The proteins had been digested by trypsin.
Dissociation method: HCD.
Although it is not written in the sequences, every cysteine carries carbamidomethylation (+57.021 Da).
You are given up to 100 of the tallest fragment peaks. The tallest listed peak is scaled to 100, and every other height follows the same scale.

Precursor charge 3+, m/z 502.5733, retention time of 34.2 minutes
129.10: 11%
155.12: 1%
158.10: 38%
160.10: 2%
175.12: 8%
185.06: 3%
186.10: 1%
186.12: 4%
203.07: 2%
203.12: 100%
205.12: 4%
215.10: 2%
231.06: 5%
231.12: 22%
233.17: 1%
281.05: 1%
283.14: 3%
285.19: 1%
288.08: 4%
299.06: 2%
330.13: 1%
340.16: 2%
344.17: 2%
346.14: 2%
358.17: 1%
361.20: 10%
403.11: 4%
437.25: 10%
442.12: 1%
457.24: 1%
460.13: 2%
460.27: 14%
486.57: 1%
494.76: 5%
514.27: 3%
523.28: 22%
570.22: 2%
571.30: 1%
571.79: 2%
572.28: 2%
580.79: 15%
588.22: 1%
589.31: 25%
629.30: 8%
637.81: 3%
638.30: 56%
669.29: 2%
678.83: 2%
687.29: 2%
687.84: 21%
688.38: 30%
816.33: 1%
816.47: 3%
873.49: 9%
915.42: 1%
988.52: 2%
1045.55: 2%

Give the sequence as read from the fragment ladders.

In neutral form, the 3+ precursor at m/z 502.5733 has a mass of 1504.698 Da.

With water plus a proton (19.018) as the starting point, the y ladder from the C-terminus reads:
y1 175.12: +156.10 = R
y2 361.20: +186.08 = W
y3 460.27: +99.07 = V
y4 589.31: +129.04 = E
y5 688.38: +99.07 = V
y6 816.47: +128.09 = K
y7 873.49: +57.02 = G
y8 988.52: +115.03 = a gap consistent with D
y9 1045.55: +57.03 = G
Taking the last y ion from MH+ leaves 460.16 = a gap that this step does not resolve

In the b series, reading runs from the N-terminus and begins at a proton (1.007):
b2 231.12: +230.11 = a gap (could be M + V, in either order)
b3 346.14: +115.02 = D

Joining the ladders at b 346.14 and y 1045.55: 115.02 = D

Partial sequence: {230.11}DDG{115.03}GKVEVWR.

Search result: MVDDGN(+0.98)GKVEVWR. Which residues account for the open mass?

230.11 = MV (calculated 230.109)
115.03 = N(+0.98) (calculated 115.027)
Its calculated mass is 1504.698 Da, and the precursor gives 1504.698.

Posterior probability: 0.99
Peak labels: 175.12 [y(1)], 361.20 [y(2)], 460.27 [y(3)], 589.31 [y(4)], 688.38 [y(5)], 816.47 [y(6)], 873.49 [y(7)], 437.25 [y(7)^2], 988.52 [y(8)], 494.76 [y(8)^2], 1045.55 [y(9)], 523.28 [y(9)^2], 580.79 [y(10)^2], 638.30 [y(11)^2], 687.84 [y(12)^2], 231.12 [b(2)], 346.14 [b(3)], 344.17 [y(2)-17], 571.30 [y(4)-18], 572.28 [y(4)-17], 514.27 [y(9)-18^2], 571.79 [y(10)-18^2], 629.30 [y(11)-18^2], 678.83 [y(12)-18^2], 203.12 [a(2)], 186.12 [internal GK], 215.10 [internal VD], 231.06 [internal DD], 285.19 [internal GKV], 288.08 [internal DDG], 330.13 [internal VDD], 358.17 [internal GN(+0.98)GK], 403.11 [internal DDGN(+0.98)]